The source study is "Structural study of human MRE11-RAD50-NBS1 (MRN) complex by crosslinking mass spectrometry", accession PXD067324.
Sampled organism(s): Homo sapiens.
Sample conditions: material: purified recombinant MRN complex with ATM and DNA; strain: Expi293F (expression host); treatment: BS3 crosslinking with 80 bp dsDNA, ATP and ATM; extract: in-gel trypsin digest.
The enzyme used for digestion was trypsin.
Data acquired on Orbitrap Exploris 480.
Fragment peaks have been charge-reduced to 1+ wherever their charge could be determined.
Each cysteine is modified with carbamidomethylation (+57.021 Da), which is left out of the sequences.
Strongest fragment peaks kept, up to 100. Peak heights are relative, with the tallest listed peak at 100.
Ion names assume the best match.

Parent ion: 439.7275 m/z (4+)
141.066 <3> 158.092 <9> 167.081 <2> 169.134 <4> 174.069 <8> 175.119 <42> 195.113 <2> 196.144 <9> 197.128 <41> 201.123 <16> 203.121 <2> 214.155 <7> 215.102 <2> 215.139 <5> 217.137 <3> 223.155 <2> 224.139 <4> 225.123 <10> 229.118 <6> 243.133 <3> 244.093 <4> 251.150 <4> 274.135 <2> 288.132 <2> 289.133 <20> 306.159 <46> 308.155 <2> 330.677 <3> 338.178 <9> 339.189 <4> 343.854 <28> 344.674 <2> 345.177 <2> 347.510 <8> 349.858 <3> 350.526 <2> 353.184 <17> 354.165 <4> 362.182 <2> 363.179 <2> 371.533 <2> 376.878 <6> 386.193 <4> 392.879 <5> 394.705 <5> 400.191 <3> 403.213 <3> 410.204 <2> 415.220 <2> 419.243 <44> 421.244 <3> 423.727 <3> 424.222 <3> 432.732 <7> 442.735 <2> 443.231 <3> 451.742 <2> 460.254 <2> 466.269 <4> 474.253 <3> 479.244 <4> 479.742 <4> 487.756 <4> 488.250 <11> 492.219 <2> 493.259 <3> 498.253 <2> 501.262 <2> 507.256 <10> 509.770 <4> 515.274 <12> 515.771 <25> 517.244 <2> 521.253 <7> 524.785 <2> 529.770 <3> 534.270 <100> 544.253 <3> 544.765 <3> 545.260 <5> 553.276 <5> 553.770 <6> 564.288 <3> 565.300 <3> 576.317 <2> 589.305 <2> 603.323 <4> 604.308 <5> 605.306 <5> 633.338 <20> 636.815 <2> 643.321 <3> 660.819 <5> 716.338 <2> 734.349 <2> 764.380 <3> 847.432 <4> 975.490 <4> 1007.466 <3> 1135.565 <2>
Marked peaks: 158.092 -> y1-NH3, 175.119 -> y1, 201.123 -> int(DI-CO), 214.155 -> a2, 215.102 -> int(VD), 215.139 -> int(LE-CO), 223.155 -> int(LH-CO), 224.139 -> b2-H2O, 225.123 -> b2-NH3, 229.118 -> int(DI), 243.133 -> int(LE), 244.093 -> int(DQ), 251.150 -> int(LH), 289.133 -> y2-NH3, 306.159 -> y2, 353.184 -> b3-H2O, 354.165 -> b3-NH3, 419.243 -> y3, 423.727 -> b7-H2O^2, 424.222 -> b7-NH3^2, 432.732 -> b7^2, 466.269 -> b4-H2O, 487.756 -> b8-H2O^2, 488.250 -> b8-NH3^2, 517.244 -> y4-NH3, 534.270 -> y4, 553.276 -> b9-H2O^2, 553.770 -> b9-NH3^2, 603.323 -> b5-H2O, 604.308 -> b5-NH3, 633.338 -> y5, 636.815 -> y10^2, 660.819 -> b11-NH3^2, 764.380 -> y6, 847.432 -> b7-NH3, 975.490 -> b8-NH3, 1007.466 -> y8, 1135.565 -> y9
Sequence: QLELHKDQMVDIMR
How sure: 99%
Next best: none close
PTMs: none
Monoisotopic mass: 1754.8808 Da
Error: +0.1 ppm
Intensity explained: 59%
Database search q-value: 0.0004
Protein: Serine-protein kinase ATM (ATM, Q13315)
Residues: 1620-1633
Measured neutral mass: 1754.881 Da
Residues the ladder does not order: Q1-L4